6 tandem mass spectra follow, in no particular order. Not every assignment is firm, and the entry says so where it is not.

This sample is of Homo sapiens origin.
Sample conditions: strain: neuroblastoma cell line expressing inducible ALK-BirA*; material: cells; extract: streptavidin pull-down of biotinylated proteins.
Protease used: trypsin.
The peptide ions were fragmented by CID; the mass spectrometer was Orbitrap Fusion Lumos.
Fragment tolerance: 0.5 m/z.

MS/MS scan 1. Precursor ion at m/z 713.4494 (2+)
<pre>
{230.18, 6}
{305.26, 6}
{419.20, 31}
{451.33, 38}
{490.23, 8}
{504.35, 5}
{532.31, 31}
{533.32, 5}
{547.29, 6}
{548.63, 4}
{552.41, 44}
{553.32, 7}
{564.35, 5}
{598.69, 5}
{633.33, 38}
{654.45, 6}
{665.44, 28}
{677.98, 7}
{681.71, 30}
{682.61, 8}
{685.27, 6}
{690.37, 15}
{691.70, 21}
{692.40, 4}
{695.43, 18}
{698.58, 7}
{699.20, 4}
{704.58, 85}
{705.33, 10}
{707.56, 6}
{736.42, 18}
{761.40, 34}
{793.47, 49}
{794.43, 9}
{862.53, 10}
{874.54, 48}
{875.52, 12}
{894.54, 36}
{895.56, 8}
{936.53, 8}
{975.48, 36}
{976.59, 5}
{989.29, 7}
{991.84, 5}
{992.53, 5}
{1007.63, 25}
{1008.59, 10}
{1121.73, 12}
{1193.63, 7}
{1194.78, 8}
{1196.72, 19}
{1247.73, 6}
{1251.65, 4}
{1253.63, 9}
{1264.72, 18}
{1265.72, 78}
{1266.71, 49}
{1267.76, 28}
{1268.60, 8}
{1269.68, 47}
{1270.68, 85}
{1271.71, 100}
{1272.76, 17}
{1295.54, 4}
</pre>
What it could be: unassigned

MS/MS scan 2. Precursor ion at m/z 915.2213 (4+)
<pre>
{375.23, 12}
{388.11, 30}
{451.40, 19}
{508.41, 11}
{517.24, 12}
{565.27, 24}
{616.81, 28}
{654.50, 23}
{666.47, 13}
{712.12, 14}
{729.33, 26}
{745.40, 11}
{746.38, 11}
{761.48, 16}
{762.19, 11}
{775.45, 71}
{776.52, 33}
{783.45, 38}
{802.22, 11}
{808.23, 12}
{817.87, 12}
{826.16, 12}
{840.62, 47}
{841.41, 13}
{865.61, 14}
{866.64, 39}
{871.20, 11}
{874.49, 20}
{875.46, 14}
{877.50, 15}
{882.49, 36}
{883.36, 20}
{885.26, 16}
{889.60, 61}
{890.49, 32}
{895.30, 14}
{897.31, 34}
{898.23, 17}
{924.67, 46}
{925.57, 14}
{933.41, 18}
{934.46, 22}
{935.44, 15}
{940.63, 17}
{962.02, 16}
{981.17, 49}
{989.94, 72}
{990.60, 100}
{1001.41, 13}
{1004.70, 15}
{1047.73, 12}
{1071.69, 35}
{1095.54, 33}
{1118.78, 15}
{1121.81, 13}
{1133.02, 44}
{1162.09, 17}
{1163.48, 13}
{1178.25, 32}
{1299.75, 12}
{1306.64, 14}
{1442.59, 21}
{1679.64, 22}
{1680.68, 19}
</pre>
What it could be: {"[TMTpro]-VTSSPITSEEESNLSNDFIDENGLPINK[TMTpro]": "probable"}
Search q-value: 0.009
Protein: Nucleosome-remodeling factor subunit BPTF (BPTF, Q12830)
Peak annotations: 451.40: y1, 565.27: y2, 775.45: y4, 889.60: b6, 890.49: b6 iso1, 897.31: y13^2, 924.67: b15-H2O^2, 933.41: b15^2, 940.63: y14^2, 990.60: b7 or b16^2, 1121.81: b18^2, 1162.09: y18^2, 1178.25: b19^2, 1442.59: b24^2

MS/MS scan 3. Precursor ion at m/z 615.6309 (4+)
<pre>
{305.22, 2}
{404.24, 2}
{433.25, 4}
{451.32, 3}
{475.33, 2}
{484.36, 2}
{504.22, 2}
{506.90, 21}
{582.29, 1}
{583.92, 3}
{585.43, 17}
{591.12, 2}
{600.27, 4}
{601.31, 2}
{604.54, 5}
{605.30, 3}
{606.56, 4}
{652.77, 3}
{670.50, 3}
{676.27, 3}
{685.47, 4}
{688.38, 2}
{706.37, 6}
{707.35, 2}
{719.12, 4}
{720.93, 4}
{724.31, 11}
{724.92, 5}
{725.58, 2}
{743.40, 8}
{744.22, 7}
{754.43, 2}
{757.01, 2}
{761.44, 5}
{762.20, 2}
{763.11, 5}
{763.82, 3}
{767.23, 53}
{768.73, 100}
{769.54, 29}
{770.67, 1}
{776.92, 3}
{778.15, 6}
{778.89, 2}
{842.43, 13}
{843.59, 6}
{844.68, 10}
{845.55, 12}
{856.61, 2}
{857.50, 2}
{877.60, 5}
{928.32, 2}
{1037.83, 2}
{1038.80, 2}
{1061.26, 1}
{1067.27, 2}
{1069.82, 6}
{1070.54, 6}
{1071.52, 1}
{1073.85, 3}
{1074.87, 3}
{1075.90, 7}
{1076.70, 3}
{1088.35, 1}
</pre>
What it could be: {"[TMTpro]-QATTPK[TMTpro]PDK[TMTpro]EK[TMTpro]": "favoured"}
Peak annotations: 433.25: b1, 451.32: y1, 506.90: y3^2, 585.43: y7^3, 706.37: b4, 707.35: b4 iso1, 724.31: b8^2, 877.60: y7^2

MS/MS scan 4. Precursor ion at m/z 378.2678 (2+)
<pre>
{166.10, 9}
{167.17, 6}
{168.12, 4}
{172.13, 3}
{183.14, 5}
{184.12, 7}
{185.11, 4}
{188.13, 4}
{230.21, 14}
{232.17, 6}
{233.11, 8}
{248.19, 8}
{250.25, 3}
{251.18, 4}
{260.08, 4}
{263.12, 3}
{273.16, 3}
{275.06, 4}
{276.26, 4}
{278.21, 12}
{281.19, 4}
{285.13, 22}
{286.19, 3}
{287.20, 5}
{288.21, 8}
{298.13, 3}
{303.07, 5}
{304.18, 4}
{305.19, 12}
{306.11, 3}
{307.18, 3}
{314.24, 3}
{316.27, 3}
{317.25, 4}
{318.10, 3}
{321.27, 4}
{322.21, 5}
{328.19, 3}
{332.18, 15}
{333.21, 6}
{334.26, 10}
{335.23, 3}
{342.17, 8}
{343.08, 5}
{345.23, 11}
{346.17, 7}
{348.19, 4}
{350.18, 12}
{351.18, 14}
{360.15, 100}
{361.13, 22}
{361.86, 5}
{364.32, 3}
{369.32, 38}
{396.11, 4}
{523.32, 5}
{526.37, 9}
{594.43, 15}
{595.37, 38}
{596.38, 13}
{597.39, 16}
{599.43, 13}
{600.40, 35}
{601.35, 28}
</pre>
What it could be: no reliable match

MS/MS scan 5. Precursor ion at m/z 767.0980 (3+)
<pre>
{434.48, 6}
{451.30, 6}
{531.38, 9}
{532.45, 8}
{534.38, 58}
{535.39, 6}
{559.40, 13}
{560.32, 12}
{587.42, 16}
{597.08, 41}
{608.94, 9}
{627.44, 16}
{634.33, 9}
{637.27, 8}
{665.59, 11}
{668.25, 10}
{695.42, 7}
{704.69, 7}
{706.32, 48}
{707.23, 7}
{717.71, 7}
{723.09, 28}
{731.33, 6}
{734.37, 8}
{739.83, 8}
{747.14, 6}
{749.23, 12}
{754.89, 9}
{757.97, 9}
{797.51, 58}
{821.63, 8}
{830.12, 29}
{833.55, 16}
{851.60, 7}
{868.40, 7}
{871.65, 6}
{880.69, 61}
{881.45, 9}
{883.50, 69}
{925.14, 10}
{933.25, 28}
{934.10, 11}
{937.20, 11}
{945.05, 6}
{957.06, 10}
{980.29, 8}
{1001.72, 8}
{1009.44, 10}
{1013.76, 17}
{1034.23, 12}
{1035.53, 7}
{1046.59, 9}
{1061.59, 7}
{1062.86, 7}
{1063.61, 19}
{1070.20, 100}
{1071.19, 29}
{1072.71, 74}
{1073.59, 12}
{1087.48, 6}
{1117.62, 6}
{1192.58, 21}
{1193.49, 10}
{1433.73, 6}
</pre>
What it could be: {"[TMTpro]-EAEGLLEK[TMTpro]DGDFLVR": "probable"}
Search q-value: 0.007
Protein: SHC-transforming protein 3 (SHC3, Q92529)
Peak annotations: 434.48: b1, 534.38: y4, 535.39: y4 iso1, 627.44: y8^2, 634.33: b3, 706.32: y6, 707.23: y6 iso1, 797.51: b9^2, 821.63: y7, 833.55: y12^2, 883.50: b11^2, 957.06: b12^2, 1013.76: b13^2, 1046.59: b7

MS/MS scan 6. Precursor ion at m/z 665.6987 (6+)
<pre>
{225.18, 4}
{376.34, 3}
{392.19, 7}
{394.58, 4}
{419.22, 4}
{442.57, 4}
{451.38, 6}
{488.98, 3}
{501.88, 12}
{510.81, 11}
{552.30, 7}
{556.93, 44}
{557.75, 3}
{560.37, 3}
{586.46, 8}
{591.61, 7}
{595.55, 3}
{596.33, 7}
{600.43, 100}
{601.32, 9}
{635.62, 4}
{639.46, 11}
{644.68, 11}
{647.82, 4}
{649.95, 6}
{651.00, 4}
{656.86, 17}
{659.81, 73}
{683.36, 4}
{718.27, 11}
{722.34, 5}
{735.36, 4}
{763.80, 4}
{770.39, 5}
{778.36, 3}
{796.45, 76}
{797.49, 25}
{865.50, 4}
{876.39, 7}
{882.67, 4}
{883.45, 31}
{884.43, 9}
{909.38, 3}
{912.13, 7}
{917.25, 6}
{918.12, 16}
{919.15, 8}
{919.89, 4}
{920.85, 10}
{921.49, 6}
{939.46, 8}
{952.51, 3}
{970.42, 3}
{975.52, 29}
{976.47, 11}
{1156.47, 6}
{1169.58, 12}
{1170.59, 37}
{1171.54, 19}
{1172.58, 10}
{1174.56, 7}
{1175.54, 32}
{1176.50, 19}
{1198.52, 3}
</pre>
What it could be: unknown